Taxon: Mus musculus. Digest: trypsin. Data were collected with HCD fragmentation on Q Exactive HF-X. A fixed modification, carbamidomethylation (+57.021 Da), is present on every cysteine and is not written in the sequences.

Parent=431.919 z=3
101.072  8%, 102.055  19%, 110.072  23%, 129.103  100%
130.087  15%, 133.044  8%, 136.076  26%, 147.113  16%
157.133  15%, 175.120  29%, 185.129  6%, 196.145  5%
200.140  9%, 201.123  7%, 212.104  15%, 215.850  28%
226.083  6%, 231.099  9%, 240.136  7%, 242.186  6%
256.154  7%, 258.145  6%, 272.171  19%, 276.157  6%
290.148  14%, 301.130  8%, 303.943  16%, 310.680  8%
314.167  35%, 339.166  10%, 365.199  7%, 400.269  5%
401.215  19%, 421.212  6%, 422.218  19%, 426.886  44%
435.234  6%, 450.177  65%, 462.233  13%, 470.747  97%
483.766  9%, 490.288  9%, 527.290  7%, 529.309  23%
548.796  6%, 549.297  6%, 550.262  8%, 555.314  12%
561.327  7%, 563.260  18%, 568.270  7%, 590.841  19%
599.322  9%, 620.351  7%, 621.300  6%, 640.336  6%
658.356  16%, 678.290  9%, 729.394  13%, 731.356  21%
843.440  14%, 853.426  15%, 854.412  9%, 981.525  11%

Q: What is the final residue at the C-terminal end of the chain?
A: K = lysine.

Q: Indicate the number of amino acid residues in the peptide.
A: It has 11 residues.

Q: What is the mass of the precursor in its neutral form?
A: 1292.735 Da, from (m/z − 1.00728) × 3.

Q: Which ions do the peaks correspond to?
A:
mz,ion
147.113,y1
276.157,y2
490.288,y4
561.327,y5
853.426,y7
981.525,y8
555.314,y9++
185.129,b2
129.103,y1-H2O
130.087,y1-NH3
258.145,y2-H2O
157.133,a2
102.055,immonium E
136.076,immonium Y

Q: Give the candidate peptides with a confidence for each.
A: LAKKYEATLEK - very strong
Another precursor seems to contribute: LKTEGSDLCDR (3+, m/z 431.88): y1 175.120, b2 242.186, y2 290.148, y3 450.177, y4 563.260, y5 678.290, b7 731.356